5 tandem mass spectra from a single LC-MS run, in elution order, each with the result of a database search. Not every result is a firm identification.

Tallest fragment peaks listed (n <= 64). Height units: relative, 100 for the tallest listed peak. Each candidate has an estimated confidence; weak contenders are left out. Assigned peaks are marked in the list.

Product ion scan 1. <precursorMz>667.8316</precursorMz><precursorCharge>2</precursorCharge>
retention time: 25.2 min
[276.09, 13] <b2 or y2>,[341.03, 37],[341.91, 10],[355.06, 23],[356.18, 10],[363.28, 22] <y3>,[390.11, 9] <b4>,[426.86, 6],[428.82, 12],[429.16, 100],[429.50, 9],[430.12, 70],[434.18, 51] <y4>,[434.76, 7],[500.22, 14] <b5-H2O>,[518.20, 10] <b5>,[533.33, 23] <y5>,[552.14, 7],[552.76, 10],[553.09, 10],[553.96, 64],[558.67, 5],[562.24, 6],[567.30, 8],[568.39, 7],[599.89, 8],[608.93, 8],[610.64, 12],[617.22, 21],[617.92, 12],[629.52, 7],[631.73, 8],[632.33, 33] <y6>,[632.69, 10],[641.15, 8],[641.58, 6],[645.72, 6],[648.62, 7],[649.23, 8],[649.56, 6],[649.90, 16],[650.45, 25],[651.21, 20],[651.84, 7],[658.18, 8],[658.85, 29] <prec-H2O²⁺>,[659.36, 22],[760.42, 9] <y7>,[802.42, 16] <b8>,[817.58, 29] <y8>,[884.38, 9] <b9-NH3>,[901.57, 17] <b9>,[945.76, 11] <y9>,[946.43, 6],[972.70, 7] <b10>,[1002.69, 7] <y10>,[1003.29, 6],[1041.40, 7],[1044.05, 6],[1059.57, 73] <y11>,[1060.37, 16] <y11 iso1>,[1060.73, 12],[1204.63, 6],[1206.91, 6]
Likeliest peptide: TC[+71.0371]GGQGQVVASTR 0.75

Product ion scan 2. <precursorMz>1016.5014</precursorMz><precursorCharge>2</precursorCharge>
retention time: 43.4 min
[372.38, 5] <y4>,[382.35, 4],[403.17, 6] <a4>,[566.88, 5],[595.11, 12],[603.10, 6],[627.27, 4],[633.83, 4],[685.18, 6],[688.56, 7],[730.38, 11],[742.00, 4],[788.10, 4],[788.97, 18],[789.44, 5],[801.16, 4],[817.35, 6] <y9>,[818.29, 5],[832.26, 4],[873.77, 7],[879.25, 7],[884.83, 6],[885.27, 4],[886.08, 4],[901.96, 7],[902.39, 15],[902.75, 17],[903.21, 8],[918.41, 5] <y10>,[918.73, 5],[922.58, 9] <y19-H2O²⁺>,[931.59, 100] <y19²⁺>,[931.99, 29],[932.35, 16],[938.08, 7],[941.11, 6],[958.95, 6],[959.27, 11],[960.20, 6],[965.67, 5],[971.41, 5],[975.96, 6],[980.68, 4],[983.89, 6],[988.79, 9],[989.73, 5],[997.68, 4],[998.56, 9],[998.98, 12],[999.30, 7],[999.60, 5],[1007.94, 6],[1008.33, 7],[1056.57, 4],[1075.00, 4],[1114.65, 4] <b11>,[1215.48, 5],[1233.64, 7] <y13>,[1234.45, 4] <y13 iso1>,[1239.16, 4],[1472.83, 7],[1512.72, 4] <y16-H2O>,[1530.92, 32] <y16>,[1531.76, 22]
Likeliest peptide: AVPYAPTVEADTGTGTQ[+0.9840]PAGK 0.90
Mods: deamidation on Q17 | Intensity explained: 31%

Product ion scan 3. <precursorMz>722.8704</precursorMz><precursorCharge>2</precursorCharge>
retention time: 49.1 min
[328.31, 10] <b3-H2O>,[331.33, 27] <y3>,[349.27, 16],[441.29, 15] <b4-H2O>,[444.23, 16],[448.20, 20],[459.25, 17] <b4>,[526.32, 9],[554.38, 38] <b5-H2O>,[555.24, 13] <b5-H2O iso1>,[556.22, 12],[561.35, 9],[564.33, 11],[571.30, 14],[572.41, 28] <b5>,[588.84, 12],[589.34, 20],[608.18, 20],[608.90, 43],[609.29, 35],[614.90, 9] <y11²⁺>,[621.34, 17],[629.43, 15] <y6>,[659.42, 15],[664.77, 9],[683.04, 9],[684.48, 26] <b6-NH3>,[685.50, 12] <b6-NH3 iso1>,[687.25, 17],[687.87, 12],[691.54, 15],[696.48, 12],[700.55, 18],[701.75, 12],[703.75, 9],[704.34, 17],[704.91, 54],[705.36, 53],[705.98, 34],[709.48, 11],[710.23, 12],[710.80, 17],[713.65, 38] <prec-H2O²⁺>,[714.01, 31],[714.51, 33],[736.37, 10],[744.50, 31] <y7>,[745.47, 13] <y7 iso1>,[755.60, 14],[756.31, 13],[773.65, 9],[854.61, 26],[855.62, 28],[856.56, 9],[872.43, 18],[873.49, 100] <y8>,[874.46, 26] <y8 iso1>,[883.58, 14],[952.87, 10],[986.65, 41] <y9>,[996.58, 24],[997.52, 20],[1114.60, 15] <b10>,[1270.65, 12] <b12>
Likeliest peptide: ESELIQ[+0.9840]DNALGVR 0.95
Mods: deamidation on Q6 | Intensity explained: 37%

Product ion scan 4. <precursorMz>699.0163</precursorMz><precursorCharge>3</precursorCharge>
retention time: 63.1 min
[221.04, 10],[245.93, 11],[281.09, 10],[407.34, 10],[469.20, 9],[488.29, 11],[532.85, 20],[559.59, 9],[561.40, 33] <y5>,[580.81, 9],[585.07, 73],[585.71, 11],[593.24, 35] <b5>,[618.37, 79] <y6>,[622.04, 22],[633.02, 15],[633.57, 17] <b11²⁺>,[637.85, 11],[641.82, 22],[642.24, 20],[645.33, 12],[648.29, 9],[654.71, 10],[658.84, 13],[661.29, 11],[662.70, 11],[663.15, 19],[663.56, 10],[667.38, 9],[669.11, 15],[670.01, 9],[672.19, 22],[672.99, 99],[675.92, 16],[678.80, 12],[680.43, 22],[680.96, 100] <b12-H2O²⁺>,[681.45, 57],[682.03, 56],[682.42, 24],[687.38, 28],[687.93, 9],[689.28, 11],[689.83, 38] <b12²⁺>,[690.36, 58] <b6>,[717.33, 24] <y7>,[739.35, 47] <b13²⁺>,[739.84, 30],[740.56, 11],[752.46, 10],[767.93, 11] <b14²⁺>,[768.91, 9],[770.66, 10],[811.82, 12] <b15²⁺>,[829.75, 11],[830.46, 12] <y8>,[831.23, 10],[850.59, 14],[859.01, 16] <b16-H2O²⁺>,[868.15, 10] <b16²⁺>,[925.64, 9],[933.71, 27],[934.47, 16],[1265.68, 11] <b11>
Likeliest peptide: C[+71.0371]VTAFPDQQGFLVGSIEGR 0.35

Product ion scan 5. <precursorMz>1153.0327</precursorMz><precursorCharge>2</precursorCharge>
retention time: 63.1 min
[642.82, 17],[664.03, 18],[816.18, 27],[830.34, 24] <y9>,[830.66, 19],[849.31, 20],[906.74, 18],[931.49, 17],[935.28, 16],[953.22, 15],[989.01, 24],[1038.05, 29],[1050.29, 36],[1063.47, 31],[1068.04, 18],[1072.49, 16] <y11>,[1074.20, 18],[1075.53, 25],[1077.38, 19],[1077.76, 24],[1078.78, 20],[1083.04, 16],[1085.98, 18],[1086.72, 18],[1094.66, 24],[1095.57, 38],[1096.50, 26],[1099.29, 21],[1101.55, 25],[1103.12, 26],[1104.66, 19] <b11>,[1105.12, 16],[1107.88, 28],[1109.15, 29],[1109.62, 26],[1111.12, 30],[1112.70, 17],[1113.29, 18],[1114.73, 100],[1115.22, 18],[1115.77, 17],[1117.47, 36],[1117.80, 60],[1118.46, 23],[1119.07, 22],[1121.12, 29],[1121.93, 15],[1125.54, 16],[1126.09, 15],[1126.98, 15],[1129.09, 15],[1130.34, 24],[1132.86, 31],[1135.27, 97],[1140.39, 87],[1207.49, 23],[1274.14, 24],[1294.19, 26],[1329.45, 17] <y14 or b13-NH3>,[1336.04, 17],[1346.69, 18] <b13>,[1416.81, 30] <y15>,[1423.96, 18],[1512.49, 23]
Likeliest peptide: MGIN[+0.9840]PIMMSAGELESGNAGEPAK 0.30

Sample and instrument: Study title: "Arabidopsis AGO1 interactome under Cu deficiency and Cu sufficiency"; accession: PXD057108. The biological material was derived from Arabidopsis thaliana. Conditions of this sample: strain: Col-0; material: seedlings; time: 12 days growth; extract: Strep-Tactin affinity purification of TST-AGO1 complexes. Enzyme used for proteolysis: trypsin. Spectra from Orbitrap Fusion, fragmentation method CID. Fragments were measured at unit resolution, so match them within 0.5 m/z.